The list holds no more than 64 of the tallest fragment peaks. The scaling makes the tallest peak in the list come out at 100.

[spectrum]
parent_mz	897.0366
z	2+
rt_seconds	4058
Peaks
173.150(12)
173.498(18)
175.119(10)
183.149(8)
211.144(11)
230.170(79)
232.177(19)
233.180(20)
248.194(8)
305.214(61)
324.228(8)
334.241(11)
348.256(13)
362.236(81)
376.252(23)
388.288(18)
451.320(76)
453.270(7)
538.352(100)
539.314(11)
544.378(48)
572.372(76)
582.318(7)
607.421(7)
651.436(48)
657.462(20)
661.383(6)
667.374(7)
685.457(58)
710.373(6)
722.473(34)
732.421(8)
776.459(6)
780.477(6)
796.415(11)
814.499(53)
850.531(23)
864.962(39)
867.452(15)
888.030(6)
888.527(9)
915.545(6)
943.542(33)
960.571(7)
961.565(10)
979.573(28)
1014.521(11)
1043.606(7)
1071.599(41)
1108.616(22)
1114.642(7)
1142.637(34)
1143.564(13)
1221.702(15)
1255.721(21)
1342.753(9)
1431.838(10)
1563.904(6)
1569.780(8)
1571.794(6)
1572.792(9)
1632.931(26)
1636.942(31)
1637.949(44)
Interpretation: [+304.2071]-GPLLEEQALSK[+304.2071], very strong
Mods: a TMTpro tag on the N-terminus and a TMTpro tag on K11
Mass error: -0.3 ppm
Intensity explained: 66%
Backbone bonds with an ion: 9 of 10
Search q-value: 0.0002
Residues the ladder does not order: P2-L3
Ion assignments: 183.149 is internal-PL-28 | 211.144 is internal-PL | 305.214 is intact tag | 324.228 is internal-PLL | 334.241 is a1 | 362.236 is b1 | 451.320 is y1 | 453.270 is internal-PLLE | 538.352 is y2 | 544.378 is a3 | 572.372 is b3 | 651.436 is y3 | 657.462 is a4 | 685.457 is b4 | 710.373 is internal-PLLEEQ | 722.473 is y4 | 814.499 is b5 | 850.531 is y5 | 888.030 is p-18^2 | 888.527 is p-17^2 | 915.545 is a6 | 943.542 is b6 | 961.565 is y6-18 | 979.573 is y6 | 1043.606 is a7 | 1071.599 is b7 | 1108.616 is y7 | 1114.642 is a8 | 1142.637 is b8 | 1221.702 is y8 | 1255.721 is b9 | 1342.753 is b10 | 1431.838 is y10

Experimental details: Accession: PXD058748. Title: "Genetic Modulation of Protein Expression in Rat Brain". The sample under study is from Rattus norvegicus. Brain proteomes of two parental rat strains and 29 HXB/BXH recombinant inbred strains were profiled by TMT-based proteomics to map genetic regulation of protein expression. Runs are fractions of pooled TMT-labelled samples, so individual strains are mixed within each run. Experimental condition: material: whole brain. Enzymatic digestion was performed using trypsin. The instrument was Orbitrap Fusion, and the fragmentation method was HCD.